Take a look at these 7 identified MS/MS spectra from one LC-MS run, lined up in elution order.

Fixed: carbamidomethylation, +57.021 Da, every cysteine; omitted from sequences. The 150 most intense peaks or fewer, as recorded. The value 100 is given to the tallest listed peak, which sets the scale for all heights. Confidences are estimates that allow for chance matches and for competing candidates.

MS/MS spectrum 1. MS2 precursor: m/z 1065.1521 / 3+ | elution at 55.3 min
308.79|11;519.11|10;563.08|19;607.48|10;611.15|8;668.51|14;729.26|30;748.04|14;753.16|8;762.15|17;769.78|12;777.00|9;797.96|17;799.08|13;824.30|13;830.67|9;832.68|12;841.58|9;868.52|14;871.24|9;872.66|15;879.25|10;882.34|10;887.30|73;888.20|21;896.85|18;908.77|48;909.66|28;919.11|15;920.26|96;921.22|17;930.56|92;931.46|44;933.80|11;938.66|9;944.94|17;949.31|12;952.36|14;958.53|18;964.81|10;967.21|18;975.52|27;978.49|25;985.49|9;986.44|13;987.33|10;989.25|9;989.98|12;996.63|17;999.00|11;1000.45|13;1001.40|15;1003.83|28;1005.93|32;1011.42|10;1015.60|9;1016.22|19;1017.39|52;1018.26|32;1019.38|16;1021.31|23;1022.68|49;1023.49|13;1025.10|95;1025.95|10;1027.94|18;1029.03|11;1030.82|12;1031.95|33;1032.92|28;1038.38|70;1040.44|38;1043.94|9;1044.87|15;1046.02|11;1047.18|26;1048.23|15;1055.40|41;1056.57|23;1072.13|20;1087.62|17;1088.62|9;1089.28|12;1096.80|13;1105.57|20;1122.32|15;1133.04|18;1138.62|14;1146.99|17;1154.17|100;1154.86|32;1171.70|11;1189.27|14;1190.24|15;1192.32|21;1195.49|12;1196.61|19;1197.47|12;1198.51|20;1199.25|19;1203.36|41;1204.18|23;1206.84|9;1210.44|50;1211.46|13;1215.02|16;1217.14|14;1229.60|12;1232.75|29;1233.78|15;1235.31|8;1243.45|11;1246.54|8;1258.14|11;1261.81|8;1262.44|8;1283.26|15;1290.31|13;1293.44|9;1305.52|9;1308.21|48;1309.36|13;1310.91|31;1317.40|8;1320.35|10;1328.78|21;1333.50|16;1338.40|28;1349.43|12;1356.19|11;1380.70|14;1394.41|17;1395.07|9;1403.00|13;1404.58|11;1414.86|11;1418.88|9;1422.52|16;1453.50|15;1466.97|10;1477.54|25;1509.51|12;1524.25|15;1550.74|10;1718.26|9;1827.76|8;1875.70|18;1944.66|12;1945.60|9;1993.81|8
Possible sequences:
1. KEENEVSAPAPPPEEWSLGESPAGGEEQDK - probable
Matched intensity: 23% | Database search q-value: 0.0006 | Neutral mass: 3192.434 Da
Identified fragments:
m/z 519.11: y4
m/z 762.15: y7 +GGE
m/z 1017.39: y10 +SPA
m/z 1203.36: y12 +GE
m/z 1021.31: y19++
m/z 1105.57: y21++ +AP
m/z 1154.17: y22++ +P
m/z 1404.58: y27++
m/z 729.26: b6
m/z 887.30: b8 +SA
m/z 1055.40: b10 +PA
m/z 1038.38: b10-NH3
m/z 930.56: b17-H2O++ or y9
m/z 1524.25: b29++ or y29-H2O++
m/z 888.20: b8 iso1
m/z 1018.26: y10 iso1
m/z 1056.57: b10 iso1
m/z 1204.18: y12 iso1

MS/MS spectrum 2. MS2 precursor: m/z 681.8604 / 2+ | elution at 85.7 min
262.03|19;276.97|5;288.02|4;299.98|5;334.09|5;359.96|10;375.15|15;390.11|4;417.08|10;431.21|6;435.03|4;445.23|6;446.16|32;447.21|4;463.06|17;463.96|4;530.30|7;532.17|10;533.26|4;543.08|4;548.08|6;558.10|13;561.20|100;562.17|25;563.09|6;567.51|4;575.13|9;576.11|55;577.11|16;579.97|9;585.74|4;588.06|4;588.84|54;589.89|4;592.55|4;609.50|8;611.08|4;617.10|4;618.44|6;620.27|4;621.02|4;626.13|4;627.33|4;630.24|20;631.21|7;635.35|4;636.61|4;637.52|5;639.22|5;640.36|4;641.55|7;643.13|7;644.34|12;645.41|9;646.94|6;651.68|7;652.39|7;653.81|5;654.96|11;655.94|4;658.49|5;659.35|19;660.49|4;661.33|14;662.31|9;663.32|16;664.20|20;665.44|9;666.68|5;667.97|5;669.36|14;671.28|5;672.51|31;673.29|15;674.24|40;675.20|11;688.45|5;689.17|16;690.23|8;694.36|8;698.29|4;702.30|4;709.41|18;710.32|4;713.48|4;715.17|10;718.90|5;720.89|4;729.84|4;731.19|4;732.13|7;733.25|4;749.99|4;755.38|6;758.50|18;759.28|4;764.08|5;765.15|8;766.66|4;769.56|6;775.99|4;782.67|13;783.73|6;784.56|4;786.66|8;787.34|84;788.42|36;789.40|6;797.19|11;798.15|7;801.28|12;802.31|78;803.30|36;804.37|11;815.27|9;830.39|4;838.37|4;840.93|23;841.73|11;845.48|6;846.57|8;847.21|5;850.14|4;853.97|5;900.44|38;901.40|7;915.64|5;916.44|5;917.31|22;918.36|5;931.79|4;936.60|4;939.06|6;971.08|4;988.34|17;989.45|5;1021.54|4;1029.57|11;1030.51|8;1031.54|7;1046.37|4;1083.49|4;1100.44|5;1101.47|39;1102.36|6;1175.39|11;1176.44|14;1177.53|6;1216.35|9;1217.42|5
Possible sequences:
1. FLEGLEDLEGLK - probable
Matched intensity: 14% | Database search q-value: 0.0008 | Neutral mass: 1361.706 Da
Identified fragments:
m/z 446.16: y4
m/z 674.24: y6 +DL
m/z 803.30: y7 +E
m/z 916.44: y8 +L
m/z 390.11: b3 +FLE
m/z 689.17: b6 +GLE
m/z 917.31: b8 +DL
m/z 1046.37: b9 +E
m/z 1216.35: b11 +GL
m/z 671.28: b6-H2O
m/z 532.17: a5
m/z 672.51: prec-H2O++
m/z 675.20: y6 iso1
m/z 690.23: b6 iso1
m/z 918.36: b8 iso1
m/z 1217.42: b11 iso1

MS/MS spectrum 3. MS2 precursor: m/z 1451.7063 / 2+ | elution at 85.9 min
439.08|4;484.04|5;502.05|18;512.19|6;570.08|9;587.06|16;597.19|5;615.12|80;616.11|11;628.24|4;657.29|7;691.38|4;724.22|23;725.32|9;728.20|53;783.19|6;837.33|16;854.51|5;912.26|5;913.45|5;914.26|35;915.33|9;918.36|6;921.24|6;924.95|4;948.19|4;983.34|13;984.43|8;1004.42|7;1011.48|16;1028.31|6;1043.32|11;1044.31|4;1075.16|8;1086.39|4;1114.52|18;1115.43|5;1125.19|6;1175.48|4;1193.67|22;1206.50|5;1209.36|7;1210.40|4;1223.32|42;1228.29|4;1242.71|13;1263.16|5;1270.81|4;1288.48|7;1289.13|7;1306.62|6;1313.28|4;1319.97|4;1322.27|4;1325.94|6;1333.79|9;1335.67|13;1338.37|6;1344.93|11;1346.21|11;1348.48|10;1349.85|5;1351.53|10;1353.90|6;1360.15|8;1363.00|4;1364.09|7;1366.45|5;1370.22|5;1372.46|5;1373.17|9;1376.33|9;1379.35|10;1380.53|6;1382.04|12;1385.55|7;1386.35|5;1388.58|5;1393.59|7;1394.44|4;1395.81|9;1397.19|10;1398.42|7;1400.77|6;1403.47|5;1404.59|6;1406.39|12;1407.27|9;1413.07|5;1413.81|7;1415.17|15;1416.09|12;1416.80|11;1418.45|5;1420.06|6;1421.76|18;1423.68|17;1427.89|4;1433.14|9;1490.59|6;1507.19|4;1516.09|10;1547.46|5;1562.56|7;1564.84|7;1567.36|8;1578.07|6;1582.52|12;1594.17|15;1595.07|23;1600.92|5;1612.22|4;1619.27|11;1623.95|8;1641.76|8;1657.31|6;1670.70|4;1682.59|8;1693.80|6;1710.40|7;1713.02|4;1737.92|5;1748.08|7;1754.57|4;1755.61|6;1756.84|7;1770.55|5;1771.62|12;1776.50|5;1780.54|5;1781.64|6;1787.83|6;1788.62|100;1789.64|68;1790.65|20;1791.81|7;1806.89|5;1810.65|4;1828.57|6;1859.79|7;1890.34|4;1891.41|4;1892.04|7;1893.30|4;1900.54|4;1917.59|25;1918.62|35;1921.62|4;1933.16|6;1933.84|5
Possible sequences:
1. LAAAMPVAFLEPELNEYNACSVYTTK - probable
Matched intensity: 25% | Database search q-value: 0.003 | Neutral mass: 2901.398 Da
Identified fragments:
m/z 512.19: y4
m/z 1043.32: y9
m/z 1206.50: y10 +Y
m/z 1335.67: y11 +E
m/z 1562.56: y13 +LN
m/z 1788.62: y15 +PE
m/z 1917.59: y16 +E
m/z 1223.32: y21++
m/z 1114.52: b11
m/z 1859.79: b17
m/z 912.26: y8-NH3
m/z 1771.62: y15-NH3
m/z 1193.67: b12-H2O
m/z 1044.31: y9 iso1
m/z 1115.43: b11 iso1
m/z 1789.64: y15 iso1
m/z 1918.62: y16 iso1

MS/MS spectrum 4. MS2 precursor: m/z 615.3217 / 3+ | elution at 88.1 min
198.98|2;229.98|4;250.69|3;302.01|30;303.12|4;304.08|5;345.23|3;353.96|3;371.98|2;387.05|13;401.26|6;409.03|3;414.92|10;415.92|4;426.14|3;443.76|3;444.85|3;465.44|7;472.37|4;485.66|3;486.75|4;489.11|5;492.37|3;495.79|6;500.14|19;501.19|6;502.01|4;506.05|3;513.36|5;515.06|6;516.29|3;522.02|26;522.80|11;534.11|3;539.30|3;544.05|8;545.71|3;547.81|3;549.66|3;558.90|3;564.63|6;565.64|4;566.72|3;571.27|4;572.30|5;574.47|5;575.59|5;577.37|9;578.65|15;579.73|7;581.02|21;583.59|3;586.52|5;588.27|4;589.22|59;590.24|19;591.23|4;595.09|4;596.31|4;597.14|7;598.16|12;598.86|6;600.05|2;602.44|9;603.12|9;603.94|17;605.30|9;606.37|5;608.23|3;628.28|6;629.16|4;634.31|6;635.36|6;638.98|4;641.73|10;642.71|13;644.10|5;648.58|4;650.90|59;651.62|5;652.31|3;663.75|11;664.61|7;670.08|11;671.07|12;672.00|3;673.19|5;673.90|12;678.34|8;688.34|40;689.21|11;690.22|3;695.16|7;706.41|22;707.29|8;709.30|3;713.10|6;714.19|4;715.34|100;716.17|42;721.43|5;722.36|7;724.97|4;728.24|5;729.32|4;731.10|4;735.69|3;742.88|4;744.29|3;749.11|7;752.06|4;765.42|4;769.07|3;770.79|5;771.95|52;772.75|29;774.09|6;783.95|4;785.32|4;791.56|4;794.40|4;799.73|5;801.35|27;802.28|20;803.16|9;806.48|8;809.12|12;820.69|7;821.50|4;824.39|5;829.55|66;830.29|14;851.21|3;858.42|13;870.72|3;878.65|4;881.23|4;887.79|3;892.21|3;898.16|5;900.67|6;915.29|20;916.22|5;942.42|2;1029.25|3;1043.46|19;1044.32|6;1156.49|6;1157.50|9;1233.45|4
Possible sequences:
1. GDEGTQQLLTLQSQVAR - probable
Matched intensity: 16% | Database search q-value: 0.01 | Neutral mass: 1842.943 Da
Identified fragments:
m/z 345.23: y3 +VAR
m/z 688.34: y6 +QSQ
m/z 801.35: y7 +L
m/z 771.95: y14++
m/z 302.01: b3 +GDE
m/z 588.27: b6 +GTQ
m/z 942.42: b9 +QLL
m/z 1043.46: b10 +T
m/z 1156.49: b11 +L
m/z 578.65: b11++
m/z 642.71: b12++ +Q
m/z 689.21: y6 iso1
m/z 1044.32: b10 iso1

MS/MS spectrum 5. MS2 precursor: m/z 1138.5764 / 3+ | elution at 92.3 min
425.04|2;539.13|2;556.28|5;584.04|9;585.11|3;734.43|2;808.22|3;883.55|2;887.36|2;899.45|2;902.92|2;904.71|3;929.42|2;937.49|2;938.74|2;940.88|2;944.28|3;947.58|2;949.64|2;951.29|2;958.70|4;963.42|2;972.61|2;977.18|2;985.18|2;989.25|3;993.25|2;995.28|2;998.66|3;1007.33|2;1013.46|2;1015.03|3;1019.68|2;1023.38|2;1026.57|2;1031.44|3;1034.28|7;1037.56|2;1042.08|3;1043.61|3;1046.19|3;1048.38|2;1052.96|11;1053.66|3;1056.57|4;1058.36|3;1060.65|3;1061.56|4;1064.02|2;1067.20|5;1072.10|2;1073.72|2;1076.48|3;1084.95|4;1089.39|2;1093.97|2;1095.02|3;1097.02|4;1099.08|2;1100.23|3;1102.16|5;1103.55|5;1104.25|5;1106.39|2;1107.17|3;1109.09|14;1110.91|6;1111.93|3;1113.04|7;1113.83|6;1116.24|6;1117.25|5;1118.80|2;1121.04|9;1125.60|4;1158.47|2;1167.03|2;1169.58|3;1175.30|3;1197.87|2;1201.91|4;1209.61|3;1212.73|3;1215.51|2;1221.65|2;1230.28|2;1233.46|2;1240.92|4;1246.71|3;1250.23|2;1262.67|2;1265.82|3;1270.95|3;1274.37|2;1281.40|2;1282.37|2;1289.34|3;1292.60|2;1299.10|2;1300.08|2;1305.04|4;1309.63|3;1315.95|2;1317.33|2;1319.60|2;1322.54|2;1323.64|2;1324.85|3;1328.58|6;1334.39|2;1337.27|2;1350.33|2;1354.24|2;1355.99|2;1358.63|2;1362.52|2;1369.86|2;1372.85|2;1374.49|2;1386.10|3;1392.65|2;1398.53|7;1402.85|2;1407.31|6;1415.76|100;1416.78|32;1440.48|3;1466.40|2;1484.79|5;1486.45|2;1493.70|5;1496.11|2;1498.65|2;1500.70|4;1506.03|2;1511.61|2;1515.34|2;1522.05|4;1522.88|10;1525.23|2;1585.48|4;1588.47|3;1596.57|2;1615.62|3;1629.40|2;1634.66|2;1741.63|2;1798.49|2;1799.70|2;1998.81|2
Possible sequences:
1. WALGGVPLQCNEMNDITVEQGTLYLLTLHK - probable
Matched intensity: 31% | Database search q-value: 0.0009 | Neutral mass: 3412.707 Da
Identified fragments:
m/z 1415.76: y12
m/z 1109.09: y19++
m/z 1246.71: y21++ +CN
m/z 1493.70: y26++
m/z 1052.96: y28+++ +LG
m/z 584.04: b6
m/z 585.11: b6 iso1
m/z 1416.78: y12 iso1

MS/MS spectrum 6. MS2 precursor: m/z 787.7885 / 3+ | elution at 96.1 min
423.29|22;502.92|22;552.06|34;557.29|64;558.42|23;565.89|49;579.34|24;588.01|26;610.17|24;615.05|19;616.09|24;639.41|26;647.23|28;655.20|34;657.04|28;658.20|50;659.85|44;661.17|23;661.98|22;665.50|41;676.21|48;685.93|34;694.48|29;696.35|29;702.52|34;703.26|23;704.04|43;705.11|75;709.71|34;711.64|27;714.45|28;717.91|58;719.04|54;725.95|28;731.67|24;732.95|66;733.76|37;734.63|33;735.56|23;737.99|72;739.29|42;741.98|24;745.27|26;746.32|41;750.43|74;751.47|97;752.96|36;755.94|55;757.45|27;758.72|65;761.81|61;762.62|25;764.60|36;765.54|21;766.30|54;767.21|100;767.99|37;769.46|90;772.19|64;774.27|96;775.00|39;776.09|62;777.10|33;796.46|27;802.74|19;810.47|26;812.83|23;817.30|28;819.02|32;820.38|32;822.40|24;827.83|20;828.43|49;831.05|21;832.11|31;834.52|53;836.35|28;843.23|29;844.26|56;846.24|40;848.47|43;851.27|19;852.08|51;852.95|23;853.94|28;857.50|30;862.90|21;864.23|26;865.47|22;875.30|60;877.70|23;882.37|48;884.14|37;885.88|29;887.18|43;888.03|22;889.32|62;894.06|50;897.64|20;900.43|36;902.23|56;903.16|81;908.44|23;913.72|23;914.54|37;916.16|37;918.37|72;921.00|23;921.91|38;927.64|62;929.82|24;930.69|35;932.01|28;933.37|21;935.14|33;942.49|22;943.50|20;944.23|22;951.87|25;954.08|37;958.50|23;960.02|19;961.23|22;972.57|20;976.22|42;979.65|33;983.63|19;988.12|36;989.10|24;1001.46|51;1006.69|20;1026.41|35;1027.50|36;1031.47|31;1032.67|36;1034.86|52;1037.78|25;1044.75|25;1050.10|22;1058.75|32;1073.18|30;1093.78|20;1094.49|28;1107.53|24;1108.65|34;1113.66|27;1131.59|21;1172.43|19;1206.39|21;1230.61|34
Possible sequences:
1. LPGLESVDHYPILVAVTGILVR - probable
Matched intensity: 10% | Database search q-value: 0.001 | Neutral mass: 2360.344 Da
Identified fragments:
m/z 557.29: y5
m/z 757.45: y7 +VT
m/z 828.43: y8 +A
m/z 927.64: y9 +V
m/z 776.09: y14++
m/z 696.35: b7
m/z 903.16: b17++
m/z 988.12: b19++ +GI
m/z 1044.75: b20++ +L
m/z 579.34: b6-H2O
m/z 717.91: b13++ or y20+++
m/z 558.42: y5 iso1

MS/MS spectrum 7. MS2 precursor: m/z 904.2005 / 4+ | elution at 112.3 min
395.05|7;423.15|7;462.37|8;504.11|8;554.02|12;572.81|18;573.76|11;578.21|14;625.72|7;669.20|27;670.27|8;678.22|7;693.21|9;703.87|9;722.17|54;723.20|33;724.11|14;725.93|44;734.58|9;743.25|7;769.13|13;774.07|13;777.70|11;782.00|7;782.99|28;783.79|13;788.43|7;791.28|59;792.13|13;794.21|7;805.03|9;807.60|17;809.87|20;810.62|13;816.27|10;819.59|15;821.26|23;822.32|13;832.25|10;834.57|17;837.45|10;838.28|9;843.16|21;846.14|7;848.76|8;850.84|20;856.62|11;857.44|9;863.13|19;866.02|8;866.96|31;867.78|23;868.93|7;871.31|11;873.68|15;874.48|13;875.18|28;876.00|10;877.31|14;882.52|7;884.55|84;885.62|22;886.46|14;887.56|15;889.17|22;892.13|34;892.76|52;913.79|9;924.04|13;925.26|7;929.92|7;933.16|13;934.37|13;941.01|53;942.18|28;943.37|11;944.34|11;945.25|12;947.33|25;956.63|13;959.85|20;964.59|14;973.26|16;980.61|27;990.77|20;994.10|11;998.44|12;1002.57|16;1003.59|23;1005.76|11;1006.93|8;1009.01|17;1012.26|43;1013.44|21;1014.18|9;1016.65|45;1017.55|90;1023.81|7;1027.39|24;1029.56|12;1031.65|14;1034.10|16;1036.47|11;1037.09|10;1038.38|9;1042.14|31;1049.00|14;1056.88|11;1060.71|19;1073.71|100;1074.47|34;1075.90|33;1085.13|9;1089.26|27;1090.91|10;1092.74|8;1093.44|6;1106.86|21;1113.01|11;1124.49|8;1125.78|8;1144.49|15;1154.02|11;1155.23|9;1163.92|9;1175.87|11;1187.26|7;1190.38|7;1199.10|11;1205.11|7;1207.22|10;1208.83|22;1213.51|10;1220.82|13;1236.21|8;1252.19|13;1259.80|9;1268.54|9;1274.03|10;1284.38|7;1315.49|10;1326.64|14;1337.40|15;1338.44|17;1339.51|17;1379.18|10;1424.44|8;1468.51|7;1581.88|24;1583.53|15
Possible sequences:
1. AVAQDNTENPDLSIIWIDPDDFPLLVPYWEK - probable
Matched intensity: 20% | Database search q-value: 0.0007 | Neutral mass: 3612.773 Da
Identified fragments:
m/z 462.37: y3 +WEK
m/z 722.17: y5 +PY
m/z 821.26: y6 +V
m/z 1144.49: y9 +PLL
m/z 924.04: y15++
m/z 1073.71: y17++ +IW
m/z 1268.54: b12
m/z 1468.51: b14 +SI
m/z 1581.88: b15 +I
m/z 791.28: b15++
m/z 884.55: b16++ +W
m/z 941.01: b17++ +I
m/z 1284.38: b23++
m/z 723.20: y5 iso1
m/z 822.32: y6 iso1

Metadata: Proteolytic enzyme: trypsin. Fragmentation: CID. Fragment m/z values are accurate only to about 0.5.